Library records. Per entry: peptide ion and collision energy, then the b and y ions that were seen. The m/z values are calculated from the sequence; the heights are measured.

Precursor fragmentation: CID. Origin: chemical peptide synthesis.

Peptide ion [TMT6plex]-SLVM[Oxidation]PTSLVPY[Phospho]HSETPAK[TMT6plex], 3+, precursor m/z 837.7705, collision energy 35
#1 669.818|999 (y9 2+)
#2 1173.675|789 (b9)
#3 544.366|390 (y3)
#4 1338.629|330 (y9)
#5 676.390|280 (b4)
#6 719.352|280 (y10 2+)
#7 825.912|260 (b12 2+)
#8 819.411|230 (y12 2+)
#9 645.413|220 (y4)
#10 861.488|210 (y6)
#11 1074.607|190 (b8)
#12 376.276|170 (y1)
#13 529.355|150 (b3)
#14 774.456|130 (y5)
#15 773.443|100 (b5)
#16 961.523|90 (b7)
#17 499.777|80 (y7 2+)
#18 775.895|80 (y11 2+)
#19 918.461|80 (y14 2+)
#20 998.547|80 (y7)
#21 1068.518|70 (b17 2+)
#22 933.949|60 (b14 2+)
#23 984.473|60 (b15 2+)
#24 621.292|50 (y8 2+)
#25 874.491|50 (b6)
#26 1241.577|50 (y8)
#27 430.286|40 (b2)
#28 447.313|40 (y2)
#29 869.934|40 (y13 2+)
#30 1041.513|40 (y16 2+)
#31 431.248|30 (y6 2+)
#32 317.202|20 (b1)
#33 991.978|20 (y15 2+)
#34 1032.999|20 (b16 2+)
#35 1437.698|20 (y10)

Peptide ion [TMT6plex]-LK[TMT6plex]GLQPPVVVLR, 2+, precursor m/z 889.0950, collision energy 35
#1 998.676|999 (b5)
#2 779.514|749 (y7)
#3 695.963|420 (b9 2+)
#4 1077.678|400 (y10)
#5 646.429|380 (b8 2+)
#6 717.972|330 (y11 2+)
#7 745.497|270 (b10 2+)
#8 870.618|270 (b4)
#9 700.512|260 (b2)
#10 343.254|220 (b1)
#11 1434.936|180 (y11)
#12 757.534|150 (b3)
#13 1603.071|150 (b11)
#14 682.461|120 (y6)
#15 802.039|100 (b11 2+)
#16 907.572|100 (y8)
#17 548.368|90 (b6 2+)
#18 1020.656|90 (y9)
#19 1390.919|70 (b9)
#20 1489.987|70 (b10)
#21 1291.850|60 (b8)
#22 486.340|50 (y4)
#23 387.271|30 (y3)
#24 596.895|20 (b7 2+)
#25 1095.729|20 (b6)

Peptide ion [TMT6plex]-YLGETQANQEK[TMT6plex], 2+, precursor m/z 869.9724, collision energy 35
#1 1233.627|999 (y9)
#2 692.382|839 (b4)
#3 1234.627|829 (b9)
#4 1047.563|819 (y7)
#5 1346.711|689 (y10)
#6 393.234|679 (b1)
#7 506.318|629 (b2)
#8 818.457|589 (y5)
#9 376.276|519 (y1)
#10 793.429|490 (b5)
#11 747.420|450 (y4)
#12 921.488|410 (b6)
#13 1363.669|390 (b10)
#14 992.525|350 (b7)
#15 946.516|320 (y6)
#16 505.318|290 (y2)
#17 633.377|250 (y3)
#18 1106.568|250 (b8)
#19 563.339|220 (b3)
#20 1176.606|160 (y8)
#21 673.859|70 (y10 2+)
#22 617.317|30 (y9 2+)
#23 524.285|10 (y7 2+)

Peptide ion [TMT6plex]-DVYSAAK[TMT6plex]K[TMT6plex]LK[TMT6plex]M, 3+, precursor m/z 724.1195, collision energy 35
#1 703.480|999 (y6 2+)
#2 913.581|934 (y10 2+)
#3 864.046|676 (y9 2+)
#4 345.197|370 (b1)
#5 782.515|370 (y8 2+)
#6 667.962|274 (y5 2+)
#7 832.521|274 (b9 2+)
#8 775.979|258 (b8 2+)
#9 836.435|258 (b6)
#10 620.400|226 (y3)
#11 694.361|193 (b4)
#12 444.266|177 (b2)
#13 507.316|177 (y2)
#14 607.329|145 (b3)
#15 597.350|129 (b7 2+)
#16 977.658|129 (y4)
#17 738.999|113 (y7 2+)
#18 765.398|97 (b5)
#19 489.333|32 (y4 2+)
#20 1193.693|32 (b7)
#21 1405.953|32 (y6)

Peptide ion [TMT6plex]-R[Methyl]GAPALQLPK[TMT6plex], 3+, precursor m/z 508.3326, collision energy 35
#1 473.328|999 (y2)
#2 469.293|969 (b7 2+)
#3 525.835|879 (b8 2+)
#4 237.168|160 (y2 2+)
#5 586.413|130 (y3)
#6 405.263|110 (b6 2+)
#7 376.276|80 (y1)
#8 809.519|80 (b6)
#9 937.578|80 (b7)
#10 1050.662|70 (b8)
#11 348.721|50 (b5 2+)
#12 696.435|40 (b5)
#13 714.471|40 (y4)
#14 293.710|30 (y3 2+)
#15 414.281|30 (y5 2+)